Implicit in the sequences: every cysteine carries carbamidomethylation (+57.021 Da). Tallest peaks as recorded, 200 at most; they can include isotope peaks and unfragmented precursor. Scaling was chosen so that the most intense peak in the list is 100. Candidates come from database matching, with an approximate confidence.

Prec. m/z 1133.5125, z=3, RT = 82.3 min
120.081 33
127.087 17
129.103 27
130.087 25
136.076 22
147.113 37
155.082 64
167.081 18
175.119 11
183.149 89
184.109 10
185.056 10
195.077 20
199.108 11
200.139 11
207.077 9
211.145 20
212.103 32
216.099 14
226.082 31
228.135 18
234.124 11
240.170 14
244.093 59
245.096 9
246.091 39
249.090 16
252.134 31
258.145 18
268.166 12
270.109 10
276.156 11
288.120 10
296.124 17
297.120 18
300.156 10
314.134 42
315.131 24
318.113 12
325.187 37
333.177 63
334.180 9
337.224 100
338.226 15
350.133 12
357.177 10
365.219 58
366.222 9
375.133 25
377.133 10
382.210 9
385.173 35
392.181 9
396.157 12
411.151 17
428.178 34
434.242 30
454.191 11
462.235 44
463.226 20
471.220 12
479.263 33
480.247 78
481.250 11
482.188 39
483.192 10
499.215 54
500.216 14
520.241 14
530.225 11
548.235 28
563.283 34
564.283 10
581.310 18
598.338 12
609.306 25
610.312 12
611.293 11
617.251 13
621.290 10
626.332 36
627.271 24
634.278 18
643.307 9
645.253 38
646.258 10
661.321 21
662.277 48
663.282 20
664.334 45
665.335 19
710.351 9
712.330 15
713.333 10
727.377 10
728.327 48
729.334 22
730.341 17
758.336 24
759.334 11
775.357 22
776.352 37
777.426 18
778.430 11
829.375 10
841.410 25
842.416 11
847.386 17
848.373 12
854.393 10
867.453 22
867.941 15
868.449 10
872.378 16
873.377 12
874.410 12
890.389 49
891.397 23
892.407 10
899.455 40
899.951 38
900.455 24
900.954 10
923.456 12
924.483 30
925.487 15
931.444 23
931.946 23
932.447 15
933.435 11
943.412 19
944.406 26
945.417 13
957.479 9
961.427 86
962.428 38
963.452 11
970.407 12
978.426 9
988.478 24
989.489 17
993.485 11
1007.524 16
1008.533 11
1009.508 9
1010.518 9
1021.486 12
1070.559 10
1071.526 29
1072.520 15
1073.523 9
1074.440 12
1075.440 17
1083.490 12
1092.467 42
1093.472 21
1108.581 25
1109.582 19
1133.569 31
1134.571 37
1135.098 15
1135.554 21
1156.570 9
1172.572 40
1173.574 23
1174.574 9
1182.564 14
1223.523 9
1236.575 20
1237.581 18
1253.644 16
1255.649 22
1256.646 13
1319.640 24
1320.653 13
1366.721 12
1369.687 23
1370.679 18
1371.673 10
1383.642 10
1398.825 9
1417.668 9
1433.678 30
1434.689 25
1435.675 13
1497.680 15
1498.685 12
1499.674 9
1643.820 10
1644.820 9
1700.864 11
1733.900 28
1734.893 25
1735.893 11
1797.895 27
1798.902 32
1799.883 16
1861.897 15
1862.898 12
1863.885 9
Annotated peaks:
- 120.081: immonium F
- 129.103: y1-H2O
- 130.087: y1-NH3
- 136.076: immonium Y
- 147.113: y1
- 184.109: a2
- 195.077: b2-NH3
- 212.103: b2
- 252.134: internal-PGP
- 258.145: y2-H2O
- 268.166: internal-GPI
- 270.109: internal-TDA-H2O
- 276.156: y2
- 288.120: internal-TDA
- 296.124: b3-NH3
- 297.120: internal-NEA-H2O
- 300.156: internal-LDA
- 314.134: internal-PTD
- 315.131: internal-NEA
- 318.113: internal-DAM
- 325.187: internal-PIN
- 333.177: y3
- 334.180: y3 isotope
- 350.133: internal-DAY
- 365.219: internal-PGPI
- 366.222: internal-PGPI isotope
- 375.133: internal-MNE
- 377.133: internal-MMN
- 382.210: internal-GPIN
- 385.173: internal-PTDA
- 392.181: internal-YLD
- 396.157: internal-FTM(+15.99)
- 411.151: b4-NH3
- 428.178: b4
- 462.235: y4-H2O
- 463.226: y4-NH3
- 471.220: a5
- 479.263: internal-PGPIN
- 480.247: y4
- 481.250: y4 isotope
- 482.188: b5-NH3
- 483.192: b5-NH3 isotope
- 499.215: b5
- 500.216: b5 isotope
- 548.235: internal-PTDAY
- 563.283: y5-CH4SO
- 564.283: y5-CH4SO isotope
- 626.332: internal-PGPINF
- 645.253: b6-NH3
- 646.258: b6-NH3 isotope
- 661.321: internal-PTDAYL
- 662.277: b6
- 663.282: b6 isotope
- 664.334: y6-CH4SO
- 665.335: y6-CH4SO isotope
- 728.327: y6
- 729.334: y6 isotope
- 730.341: y6 2nd isotope
- 758.336: b7-NH3
- 759.334: b7-NH3 isotope
- 775.357: b7
- 841.410: y7
- 842.416: y7 isotope
- 872.378: b8-H2O
- 873.377: b8-H2O isotope
- 874.410: y15-NH3++
- 890.389: b8
- 891.397: b8 isotope
- 892.407: b8 2nd isotope
- 924.483: y8-CH4SO
- 925.487: y8-CH4SO isotope
- 931.444: y16++
- 931.946: y16++ isotope
- 932.447: y16++ 2nd isotope
- 933.435: a9
- 943.412: b9-H2O
- 944.406: b9-NH3
- 945.417: b9-NH3 isotope
- 961.427: b9
- 962.428: b9 isotope
- 988.478: y8
- 989.489: y8 isotope
- 1075.440: b10-NH3
- 1092.467: b10
- 1093.472: b10 isotope
- 1172.572: y10-CH4SO
- 1173.574: y10-CH4SO isotope
- 1174.574: y10-CH4SO 2nd isotope
- 1223.523: b11
- 1236.575: y10
- 1237.581: y10 isotope
- 1319.640: y11-CH4SO
- 1320.653: y11-CH4SO isotope
- 1383.642: y11
- 1433.678: y12-CH4SO
- 1434.689: y12-CH4SO isotope
- 1497.680: y12
- 1498.685: y12 isotope
- 1643.820: y14-CH4SO
- 1644.820: y14-CH4SO isotope
- 1797.895: y16-CH4SO
- 1798.902: y16-CH4SO isotope
- 1861.897: y16
- 1862.898: y16 isotope
Match: NPTDAYLDAMMNEAPGPINFTM(+15.99)FLTM(+15.99)FGEK 0.99
Modified residues: oxidation on M22 and oxidation on M26
Calculated mass: 3397.5015 Da
Share of listed intensity explained: 58%
Bond coverage: 20 of 29
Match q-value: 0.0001
Protein: Myosin regulatory light chain 12B (MYL12B, O14950)
Protein positions: 64-93
Order taken from the database: N1-P2, T3-D4, N12-A14, P15-I18, T21-M22, T25-M26

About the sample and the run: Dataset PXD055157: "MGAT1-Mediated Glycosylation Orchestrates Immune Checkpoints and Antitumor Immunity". This one is from Homo sapiens. Sample conditions: strain: MDA-MB-468; material: cell lysate; extract: anti-Flag immunopurification, on-bead digest. enzyme=trypsin. The instrument in this experiment was Q Exactive Plus; ions were fragmented by HCD.